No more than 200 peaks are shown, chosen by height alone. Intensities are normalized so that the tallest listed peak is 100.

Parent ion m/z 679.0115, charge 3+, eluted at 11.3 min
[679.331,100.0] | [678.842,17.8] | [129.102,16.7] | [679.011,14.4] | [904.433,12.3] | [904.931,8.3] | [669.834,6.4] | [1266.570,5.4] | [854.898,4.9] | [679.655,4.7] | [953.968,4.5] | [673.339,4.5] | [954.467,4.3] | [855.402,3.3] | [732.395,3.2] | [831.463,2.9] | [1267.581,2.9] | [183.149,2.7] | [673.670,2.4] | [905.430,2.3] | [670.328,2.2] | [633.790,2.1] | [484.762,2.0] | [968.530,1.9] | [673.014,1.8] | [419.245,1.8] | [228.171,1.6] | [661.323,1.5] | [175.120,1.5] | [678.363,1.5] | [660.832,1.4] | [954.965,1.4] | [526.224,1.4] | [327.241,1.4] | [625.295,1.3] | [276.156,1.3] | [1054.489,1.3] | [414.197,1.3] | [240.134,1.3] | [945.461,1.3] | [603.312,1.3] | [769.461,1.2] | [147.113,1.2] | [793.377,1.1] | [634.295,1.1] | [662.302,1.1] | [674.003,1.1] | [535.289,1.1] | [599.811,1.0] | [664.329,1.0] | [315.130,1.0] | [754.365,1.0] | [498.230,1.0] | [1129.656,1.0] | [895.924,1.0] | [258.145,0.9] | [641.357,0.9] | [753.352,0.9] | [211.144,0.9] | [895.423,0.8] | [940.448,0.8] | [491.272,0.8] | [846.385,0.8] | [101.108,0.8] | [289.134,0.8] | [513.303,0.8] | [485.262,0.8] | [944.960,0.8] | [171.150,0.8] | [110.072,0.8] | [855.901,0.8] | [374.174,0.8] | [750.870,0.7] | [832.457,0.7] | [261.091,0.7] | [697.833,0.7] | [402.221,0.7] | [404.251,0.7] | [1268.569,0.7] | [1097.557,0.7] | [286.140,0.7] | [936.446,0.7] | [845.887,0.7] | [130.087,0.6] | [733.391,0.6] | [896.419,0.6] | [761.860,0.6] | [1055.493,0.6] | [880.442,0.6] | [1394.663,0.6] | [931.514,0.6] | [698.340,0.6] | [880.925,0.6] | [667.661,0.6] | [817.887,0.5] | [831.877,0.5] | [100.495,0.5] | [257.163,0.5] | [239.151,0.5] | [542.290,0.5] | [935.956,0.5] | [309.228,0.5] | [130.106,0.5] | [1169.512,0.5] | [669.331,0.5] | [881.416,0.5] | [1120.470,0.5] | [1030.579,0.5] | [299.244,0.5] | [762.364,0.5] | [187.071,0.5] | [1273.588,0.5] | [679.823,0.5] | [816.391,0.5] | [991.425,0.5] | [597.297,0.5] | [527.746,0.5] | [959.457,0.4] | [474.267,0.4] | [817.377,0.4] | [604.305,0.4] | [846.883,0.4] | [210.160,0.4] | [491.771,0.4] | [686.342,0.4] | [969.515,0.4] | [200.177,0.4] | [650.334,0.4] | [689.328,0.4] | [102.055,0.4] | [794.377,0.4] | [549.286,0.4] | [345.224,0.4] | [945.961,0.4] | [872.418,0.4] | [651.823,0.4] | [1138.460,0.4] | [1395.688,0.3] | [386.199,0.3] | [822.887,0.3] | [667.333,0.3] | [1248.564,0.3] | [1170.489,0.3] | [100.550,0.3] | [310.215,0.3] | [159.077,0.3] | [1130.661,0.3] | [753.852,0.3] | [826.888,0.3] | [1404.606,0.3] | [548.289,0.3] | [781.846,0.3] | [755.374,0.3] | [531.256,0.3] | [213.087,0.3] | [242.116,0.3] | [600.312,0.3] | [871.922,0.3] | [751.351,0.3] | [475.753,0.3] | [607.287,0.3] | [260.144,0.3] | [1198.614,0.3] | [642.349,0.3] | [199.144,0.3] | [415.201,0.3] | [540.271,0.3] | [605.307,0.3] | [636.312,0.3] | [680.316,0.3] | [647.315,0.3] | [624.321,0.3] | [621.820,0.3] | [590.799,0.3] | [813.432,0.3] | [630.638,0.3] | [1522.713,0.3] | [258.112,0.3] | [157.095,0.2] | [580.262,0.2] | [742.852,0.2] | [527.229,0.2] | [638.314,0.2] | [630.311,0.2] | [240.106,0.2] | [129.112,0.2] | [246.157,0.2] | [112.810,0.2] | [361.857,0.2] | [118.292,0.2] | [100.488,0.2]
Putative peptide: KVVGEQKPDNFEEMKEK, probability 99%
Modifications: none; Cleavages seen: 15 of 16; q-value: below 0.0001; Neutral mass: 2034.013 Da; Residues whose order the peaks leave open: G4-E5
Peak assignments:
- 101.108: a1
- 102.055: imm E
- 129.102: y1-H2O
- 130.087: y1-NH3
- 130.106: y1-H2O isotope
- 147.113: y1
- 159.077: GE-CO internal
- 171.150: VV-CO internal
- 187.071: GE internal
- 199.144: VV internal
- 200.177: a2
- 210.160: b2-H2O
- 211.144: b2-NH3
- 213.087: PD internal
- 228.171: b2
- 257.163: QK internal
- 258.145: y2-H2O
- 260.144: MK internal
- 261.091: EM internal
- 276.156: y2
- 286.140: VGE internal
- 299.244: a3
- 309.228: b3-H2O
- 310.215: b3-NH3
- 315.130: GEQ internal
- 327.241: b3
- 404.251: y3
- 414.197: VGEQ internal
- 415.201: VGEQ internal isotope
- 491.272: b9^2
- 491.771: b9^2 isotope
- 513.303: b5
- 527.746: y8^2
- 535.289: y4
- 548.289: b10^2
- 621.820: b11^2
- 633.790: y10^2
- 634.295: y10^2 isotope
- 636.312: y16^3
- 641.357: b6
- 647.315: y5-NH3
- 664.329: y5
- 673.014: precursor-H2O^3
- 673.339: precursor-NH3^3
- 673.670: precursor-NH3^3 isotope
- 674.003: precursor-NH3^3 2nd isotope
- 679.011: precursor^3
- 686.342: b12^2
- 689.328: y11-NH3^2
- 697.833: y11^2
- 698.340: y11^2 isotope
- 750.870: b13^2
- 753.352: y12-NH3^2
- 753.852: y12-NH3^2 isotope
- 761.860: y12^2
- 762.364: y12^2 isotope
- 769.461: b7
- 793.377: y6
- 794.377: y6 isotope
- 816.391: b14^2
- 817.377: y13-H2O^2
- 845.887: y14-H2O^2
- 846.385: y14-NH3^2
- 846.883: y14-NH3^2 isotope
- 854.898: y14^2
- 855.402: y14^2 isotope
- 855.901: y14^2 2nd isotope
- 871.922: b15-NH3^2
- 872.418: b15-NH3^2 isotope
- 880.442: b15^2
- 895.423: y15-H2O^2
- 895.924: y15-H2O^2 isotope
- 896.419: y15-H2O^2 2nd isotope
- 904.433: y15^2
- 904.931: y15^2 isotope
- 905.430: y15^2 2nd isotope
- 935.956: b16-H2O^2
- 936.446: b16-NH3^2
- 940.448: y7
- 944.960: b16^2
- 945.461: y16-NH3^2
- 945.961: y16-NH3^2 isotope
- 953.968: y16^2
- 954.467: y16^2 isotope
- 954.965: y16^2 2nd isotope
- 1054.489: y8
- 1055.493: y8 isotope
- 1169.512: y9
- 1248.564: y10-H2O
- 1266.570: y10
- 1267.581: y10 isotope
- 1394.663: y11
- 1522.713: y12

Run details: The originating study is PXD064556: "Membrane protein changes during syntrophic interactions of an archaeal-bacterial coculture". Species in the dataset: Nitratidesulfovibrio vulgaris str. Hildenborough and Methanococcus maripaludis S2. Sample details: treatment: monoculture; material: whole cells; medium: CCMA medium, anaerobic, 37 °C; time: stationary phase. Protease: trypsin. MS/MS on Orbitrap Exploris 480, fragmentation by HCD.